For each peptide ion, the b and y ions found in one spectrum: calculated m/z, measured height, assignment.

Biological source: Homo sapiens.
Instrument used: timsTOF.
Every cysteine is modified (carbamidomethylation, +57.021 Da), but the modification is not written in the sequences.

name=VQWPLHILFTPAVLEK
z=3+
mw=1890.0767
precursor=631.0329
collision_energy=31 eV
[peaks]
832.482(100) y(14)²⁺
690.916(87) y(12)²⁺
559.345(51) y(5)
276.155(50) y(2)
488.308(37) y(4)
757.445(37) y(7)
874.493(36) b(7)
634.374(35) y(11)²⁺
656.398(35) y(6)
1017.598(35) y(9)
414.214(34) b(3)
761.409(33) b(6)
228.134(31) b(2)
904.514(31) y(8)
896.511(30) y(15)²⁺
1267.741(27) y(11)
739.443(24) y(13)²⁺
1130.682(23) y(10)
381.208(22) b(6)²⁺
511.266(22) b(4)
987.577(10) b(8)

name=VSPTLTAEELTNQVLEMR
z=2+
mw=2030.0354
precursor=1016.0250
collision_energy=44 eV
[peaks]
548.286(100) y(4)
889.456(86) y(7)
647.354(70) y(5)
306.159(55) y(2)
435.202(52) y(3)
799.420(52) b(8)
1432.710(49) y(12)
498.292(42) b(5)
1103.588(39) y(9)
990.504(38) y(8)
1361.673(38) y(11)
670.377(35) b(7)
1232.630(34) y(10)
1041.546(34) b(10)
928.462(32) b(9)
599.340(31) b(6)
775.413(28) y(6)
1142.594(25) b(11)
1384.695(23) b(13)
1533.758(17) y(13)

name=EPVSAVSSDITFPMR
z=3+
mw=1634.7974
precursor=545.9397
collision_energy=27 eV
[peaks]
612.308(100) y(11)²⁺
651.328(69) y(5)
757.373(60) b(8)
879.439(59) y(7)
764.412(57) y(6)
440.223(51) y(7)²⁺
872.400(45) b(9)
583.309(21) b(6)

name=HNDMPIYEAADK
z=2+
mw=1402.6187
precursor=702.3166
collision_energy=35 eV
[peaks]
533.257(100) y(5)
252.109(80) b(2)
498.177(76) b(4)
1152.524(76) y(10)
1266.567(75) y(11)
708.313(73) b(6)
404.214(66) y(4)
1071.456(63) b(9)
333.177(57) y(3)
1257.521(53) b(11)
367.136(49) b(3)
1142.494(47) b(10)
595.229(45) b(5)
262.140(40) y(2)
1000.419(34) b(8)
871.377(33) b(7)
1037.497(33) y(9)
906.457(30) y(8)
809.404(29) y(7)
696.320(26) y(6)

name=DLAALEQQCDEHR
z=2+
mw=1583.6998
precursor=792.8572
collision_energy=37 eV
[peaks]
371.193(100) b(4)
300.155(84) b(3)
556.247(74) y(4)
441.220(69) y(3)
869.436(62) b(8)
484.277(58) b(5)
741.378(54) b(7)
972.395(54) y(7)
716.278(41) y(5)
1101.438(38) y(8)
1356.596(35) y(11)
844.337(34) y(6)
229.118(31) b(2)
1285.559(30) y(10)
1214.522(26) y(9)
1273.536(23) b(11)
613.319(21) b(6)

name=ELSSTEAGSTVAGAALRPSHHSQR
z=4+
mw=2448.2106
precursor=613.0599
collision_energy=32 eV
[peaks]
658.850(100) y(12)²⁺
694.369(97) y(13)²⁺
866.453(72) y(17)²⁺
794.427(60) y(15)²⁺
417.198(58) b(4)
594.821(56) y(10)²⁺
243.134(54) b(2)
743.903(54) y(14)²⁺
502.760(52) y(8)²⁺
1017.017(45) y(20)²⁺
901.972(44) y(18)²⁺
893.453(42) b(19)²⁺
837.943(40) y(16)²⁺
630.339(37) y(11)²⁺
751.359(34) y(6)
848.412(26) y(7)
664.327(25) y(5)
775.347(25) b(8)
966.493(22) y(19)²⁺
718.325(19) b(7)
647.288(18) b(6)
390.210(14) y(3)
518.246(12) b(5)

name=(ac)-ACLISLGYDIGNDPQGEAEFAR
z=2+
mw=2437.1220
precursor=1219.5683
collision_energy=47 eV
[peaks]
393.224(100) y(3)
500.254(99) b(4)
522.267(95) y(4)
587.286(80) b(5)
1119.506(80) y(10)
1148.566(59) b(10)
1290.571(54) y(12)
757.391(51) b(7)
593.304(50) y(5)
1035.482(45) b(9)
1319.630(37) b(12)
1205.587(35) b(11)